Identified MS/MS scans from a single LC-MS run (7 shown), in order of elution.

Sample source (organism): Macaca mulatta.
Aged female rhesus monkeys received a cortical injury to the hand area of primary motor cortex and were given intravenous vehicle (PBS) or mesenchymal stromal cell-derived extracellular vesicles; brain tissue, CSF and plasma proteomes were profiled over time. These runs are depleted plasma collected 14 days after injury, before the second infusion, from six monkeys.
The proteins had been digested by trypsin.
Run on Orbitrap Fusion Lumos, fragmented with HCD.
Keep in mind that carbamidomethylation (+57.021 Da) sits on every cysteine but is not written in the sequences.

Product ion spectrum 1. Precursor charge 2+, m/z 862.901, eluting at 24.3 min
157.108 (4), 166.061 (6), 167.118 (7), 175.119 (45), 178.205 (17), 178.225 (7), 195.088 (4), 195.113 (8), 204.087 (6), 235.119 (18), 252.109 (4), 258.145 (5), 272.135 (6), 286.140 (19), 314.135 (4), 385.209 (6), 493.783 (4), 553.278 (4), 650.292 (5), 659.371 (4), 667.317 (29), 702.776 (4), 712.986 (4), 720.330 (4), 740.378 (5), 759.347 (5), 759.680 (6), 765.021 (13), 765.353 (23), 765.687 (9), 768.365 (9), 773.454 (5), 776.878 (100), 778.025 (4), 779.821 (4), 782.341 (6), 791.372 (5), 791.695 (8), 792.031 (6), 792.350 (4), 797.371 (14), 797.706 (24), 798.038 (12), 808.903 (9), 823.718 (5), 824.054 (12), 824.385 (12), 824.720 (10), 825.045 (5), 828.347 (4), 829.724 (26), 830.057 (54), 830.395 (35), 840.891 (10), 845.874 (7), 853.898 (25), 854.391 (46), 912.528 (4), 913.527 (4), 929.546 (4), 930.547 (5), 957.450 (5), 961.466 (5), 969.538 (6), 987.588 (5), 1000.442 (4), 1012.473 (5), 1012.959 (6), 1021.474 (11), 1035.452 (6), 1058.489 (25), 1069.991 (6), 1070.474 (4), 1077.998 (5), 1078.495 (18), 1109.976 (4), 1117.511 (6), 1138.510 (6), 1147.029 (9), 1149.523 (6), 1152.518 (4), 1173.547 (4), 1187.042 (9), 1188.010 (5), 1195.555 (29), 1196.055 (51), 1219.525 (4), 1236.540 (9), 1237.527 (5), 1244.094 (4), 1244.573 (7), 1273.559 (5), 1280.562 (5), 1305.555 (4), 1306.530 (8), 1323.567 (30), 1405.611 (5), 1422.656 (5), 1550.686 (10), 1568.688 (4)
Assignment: GDIVSSNNRDNTYNR
Confidence: 99%
Alternative assignments: -
Bonds covered: 7 of 14; Order not fixed by the main ion series: G1-D2, S5-R9, T12-N14
Marked peaks:
157.108 y1-H2O
175.119 y1
258.145 a3
272.135 y2-NH3
286.140 b3
385.209 b4
553.278 y4
650.292 y5-NH3
667.317 y5
720.330 y12++
768.365 y13-NH3++
776.878 y13++
782.341 y6
853.898 parent-H2O++
854.391 parent-NH3++
1058.489 b10
1236.540 y10-NH3
1323.567 y11-NH3
1550.686 b14

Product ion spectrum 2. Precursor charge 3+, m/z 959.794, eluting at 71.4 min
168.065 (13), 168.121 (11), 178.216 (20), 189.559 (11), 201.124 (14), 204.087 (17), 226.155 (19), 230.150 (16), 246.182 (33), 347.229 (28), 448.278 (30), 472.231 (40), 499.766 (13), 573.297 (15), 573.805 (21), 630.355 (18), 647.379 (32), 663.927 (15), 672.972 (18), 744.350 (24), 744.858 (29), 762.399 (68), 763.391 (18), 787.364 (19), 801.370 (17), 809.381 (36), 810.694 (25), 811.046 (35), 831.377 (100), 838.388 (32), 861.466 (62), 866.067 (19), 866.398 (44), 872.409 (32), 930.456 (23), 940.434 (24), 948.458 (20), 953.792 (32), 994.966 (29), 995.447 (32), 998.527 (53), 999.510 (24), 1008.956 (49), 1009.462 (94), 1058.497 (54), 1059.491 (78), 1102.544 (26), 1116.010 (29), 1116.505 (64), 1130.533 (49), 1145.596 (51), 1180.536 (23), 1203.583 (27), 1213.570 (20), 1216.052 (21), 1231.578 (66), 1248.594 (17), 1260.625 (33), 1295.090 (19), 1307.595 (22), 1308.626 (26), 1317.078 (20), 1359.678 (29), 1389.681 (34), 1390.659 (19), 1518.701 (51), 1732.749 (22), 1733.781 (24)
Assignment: WERPFDVEATKEEDFHVDQATTVK
Confidence: 99%
Alternative assignments: -
Bonds covered: 17 of 23; Order not fixed by the main ion series: W1-R3, P4-D6, Q19-A20, V23-K24
Marked peaks:
201.124 int. TV
230.150 int. TK
246.182 y2
347.229 y3
448.278 y4
472.231 b3
499.766 y9++
573.297 y10++
630.355 y6-NH3
647.379 y6
744.858 b12++
762.399 y7
809.381 b13++
831.377 b6
861.466 y8
930.456 b7
940.434 b15++
953.792 parent-H2O+++
998.527 y9
1008.956 b16++
1009.462 b16++ isotope
1058.497 b17++
1059.491 b8
1116.010 b18++
1116.505 b18++ isotope
1130.533 b9
1145.596 y10
1203.583 y21++
1213.570 b10-H2O
1231.578 b10
1260.625 y11
1307.595 b22-H2O++
1359.678 b11
1389.681 y12
1518.701 y13
1732.749 b14

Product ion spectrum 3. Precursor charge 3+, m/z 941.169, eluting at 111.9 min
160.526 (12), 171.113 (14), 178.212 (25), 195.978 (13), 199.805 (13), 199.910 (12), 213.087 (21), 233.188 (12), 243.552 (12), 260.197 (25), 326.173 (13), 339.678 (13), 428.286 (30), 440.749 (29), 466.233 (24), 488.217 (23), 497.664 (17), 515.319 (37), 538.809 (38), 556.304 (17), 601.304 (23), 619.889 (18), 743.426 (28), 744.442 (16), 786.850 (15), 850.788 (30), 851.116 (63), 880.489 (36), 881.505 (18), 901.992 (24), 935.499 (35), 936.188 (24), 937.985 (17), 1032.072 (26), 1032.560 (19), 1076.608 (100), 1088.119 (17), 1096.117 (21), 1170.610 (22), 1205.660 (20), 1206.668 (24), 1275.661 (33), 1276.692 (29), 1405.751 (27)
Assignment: LGTPDFQLFKNGVAQEPVHLDSPAIK
Confidence: 90%
Alternative assignments: -
Bonds covered: 11 of 25; Order not fixed by the main ion series: L1-G2, P4-Q7, L8-F9, K10-Q15, P17-V18, L20-D21, P23-A24, I25-K26
Marked peaks:
171.113 b2
213.087 int. PD
260.197 y2
326.173 int. EPV
428.286 y4
440.749 y8++
466.233 b5-H2O
488.217 int. PDFQ
515.319 y5
538.809 y10++
743.426 y7
850.788 y23+++
851.116 y23+++ isotope
880.489 y8
901.992 y17++
935.499 parent-NH3+++
1032.072 y19++
1076.608 y10
1205.660 y11
1206.668 y11 isotope
1275.661 y23++

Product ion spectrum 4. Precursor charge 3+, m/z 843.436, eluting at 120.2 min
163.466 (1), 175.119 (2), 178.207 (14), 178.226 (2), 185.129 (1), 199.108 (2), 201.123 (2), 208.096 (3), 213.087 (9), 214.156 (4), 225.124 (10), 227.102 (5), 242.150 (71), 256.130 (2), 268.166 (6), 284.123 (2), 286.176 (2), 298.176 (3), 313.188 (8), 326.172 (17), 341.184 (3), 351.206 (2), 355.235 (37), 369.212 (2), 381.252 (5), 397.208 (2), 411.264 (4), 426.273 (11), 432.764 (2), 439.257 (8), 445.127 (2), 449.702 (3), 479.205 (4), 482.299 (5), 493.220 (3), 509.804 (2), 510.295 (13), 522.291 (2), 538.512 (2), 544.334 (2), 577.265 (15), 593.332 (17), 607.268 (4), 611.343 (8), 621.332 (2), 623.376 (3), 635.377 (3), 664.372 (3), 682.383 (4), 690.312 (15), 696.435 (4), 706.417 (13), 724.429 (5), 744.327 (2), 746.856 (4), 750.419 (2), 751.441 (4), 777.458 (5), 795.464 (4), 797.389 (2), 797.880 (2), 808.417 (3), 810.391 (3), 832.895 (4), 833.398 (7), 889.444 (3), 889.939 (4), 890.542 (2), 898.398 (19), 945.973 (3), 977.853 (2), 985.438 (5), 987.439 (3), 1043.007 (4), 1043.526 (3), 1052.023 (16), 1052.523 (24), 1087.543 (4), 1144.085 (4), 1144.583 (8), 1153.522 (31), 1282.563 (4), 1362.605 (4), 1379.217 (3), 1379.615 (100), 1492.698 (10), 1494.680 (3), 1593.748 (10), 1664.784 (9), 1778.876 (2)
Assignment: IQLAPDILATLPEPASPGHQSCGR
Confidence: 99%
Alternative assignments: -
Bonds covered: 17 of 23; Order not fixed by the main ion series: I1-Q2, P5-D6, P14-A15, P17-G18, S21-G23
Marked peaks:
175.119 y1
185.129 int. LA
199.108 int. PE-CO
213.087 int. PD
214.156 a2
225.124 b2-NH3
227.102 int. PE
242.150 b2
256.130 int. PAS
268.166 int. LAT-H2O
284.123 int. APD
286.176 int. LAT
313.188 int. QLA
326.172 int. PDI
355.235 b3
397.208 int. LAPD
426.273 b4
439.257 int. PDIL
449.702 y8++
479.205 y4
493.220 y9++
510.295 int. PDILA
577.265 y11++
607.268 y5
611.343 int. PDILAT
621.332 b6-NH3
690.312 y13++
744.327 y6
746.856 y14++
751.441 b7
797.389 y15++
832.895 y16++
833.398 y16++ isotope
889.444 y17++
889.939 y17++ isotope
898.398 y8
945.973 y18++
985.438 y9
1043.007 y20-H2O++
1052.023 y20++
1052.523 y20++ isotope
1087.543 y21++
1144.085 y22++
1144.583 y22++ isotope
1153.522 y11
1282.563 y12
1362.605 y13-NH3
1379.615 y13
1492.698 y14
1593.748 y15
1664.784 y16

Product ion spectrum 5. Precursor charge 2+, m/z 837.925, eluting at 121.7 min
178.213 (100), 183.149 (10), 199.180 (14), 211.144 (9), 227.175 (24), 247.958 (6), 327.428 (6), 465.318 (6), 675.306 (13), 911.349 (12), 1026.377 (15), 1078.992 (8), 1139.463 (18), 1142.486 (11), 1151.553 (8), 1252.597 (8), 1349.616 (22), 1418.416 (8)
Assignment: LLVPLLDGTECGMEK
Confidence: 90%
Alternative assignments: -
Bonds covered: 5 of 14; Order not fixed by the main ion series: P4-L5, G8-K15
Marked peaks:
199.180 a2
227.175 b2
675.306 y12++
911.349 y8
1026.377 y9
1139.463 y10
1349.616 y12

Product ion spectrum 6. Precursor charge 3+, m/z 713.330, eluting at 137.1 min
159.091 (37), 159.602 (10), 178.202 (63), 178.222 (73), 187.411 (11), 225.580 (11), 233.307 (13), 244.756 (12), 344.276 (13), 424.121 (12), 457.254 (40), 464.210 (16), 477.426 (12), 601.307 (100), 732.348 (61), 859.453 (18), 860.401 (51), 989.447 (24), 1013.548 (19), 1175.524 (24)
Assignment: VSNYVDWVWEQMGSPQGR
Confidence: 90%
Alternative assignments: -
Bonds covered: 7 of 17; Order not fixed by the main ion series: V1-Y4, V5-V8, G13-S14, P15-R18
Marked peaks:
159.091 Imm-W
457.254 y4
464.210 b4
601.307 y6
732.348 y7
860.401 y8
989.447 y9
1175.524 y10

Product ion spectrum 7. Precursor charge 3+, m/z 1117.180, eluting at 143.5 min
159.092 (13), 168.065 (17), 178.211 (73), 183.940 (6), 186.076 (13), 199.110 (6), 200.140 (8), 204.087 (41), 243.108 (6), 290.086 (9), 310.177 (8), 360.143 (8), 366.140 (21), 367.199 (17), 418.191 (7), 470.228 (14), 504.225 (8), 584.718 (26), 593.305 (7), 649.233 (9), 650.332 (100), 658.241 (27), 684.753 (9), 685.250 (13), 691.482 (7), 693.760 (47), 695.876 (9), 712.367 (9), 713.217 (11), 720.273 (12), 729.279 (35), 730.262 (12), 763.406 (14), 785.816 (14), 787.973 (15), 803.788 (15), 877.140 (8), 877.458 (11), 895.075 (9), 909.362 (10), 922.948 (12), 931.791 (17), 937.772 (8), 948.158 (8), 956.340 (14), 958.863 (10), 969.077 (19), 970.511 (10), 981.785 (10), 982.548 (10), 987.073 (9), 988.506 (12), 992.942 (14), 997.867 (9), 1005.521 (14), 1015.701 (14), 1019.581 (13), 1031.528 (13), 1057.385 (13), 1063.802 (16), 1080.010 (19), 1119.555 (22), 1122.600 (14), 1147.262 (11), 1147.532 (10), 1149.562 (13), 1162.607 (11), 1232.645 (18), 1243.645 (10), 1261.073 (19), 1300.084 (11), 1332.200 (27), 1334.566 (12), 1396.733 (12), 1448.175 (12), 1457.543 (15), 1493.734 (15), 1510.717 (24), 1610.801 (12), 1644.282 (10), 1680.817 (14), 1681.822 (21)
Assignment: QPNCDDPETEEAALVAVDYINQNLPWGYK
Confidence: 90%
Alternative assignments: -
Bonds covered: 13 of 28; Order not fixed by the main ion series: Q1-E8, E10-A13, L14-V15, A16-V17, D18-Y19, P25-W26, Y28-K29
Marked peaks:
159.092 Imm-W
310.177 y2
367.199 y3
504.225 int. PWGY
650.332 y5
713.217 b6-NH3
763.406 y6
877.458 y7
956.340 b8
988.506 y8-NH3
1005.521 y8
1057.385 b9
1119.555 y9
1232.645 y10
1457.543 b13
1493.734 y12-NH3
1510.717 y12
1680.817 y14
1681.822 y14 isotope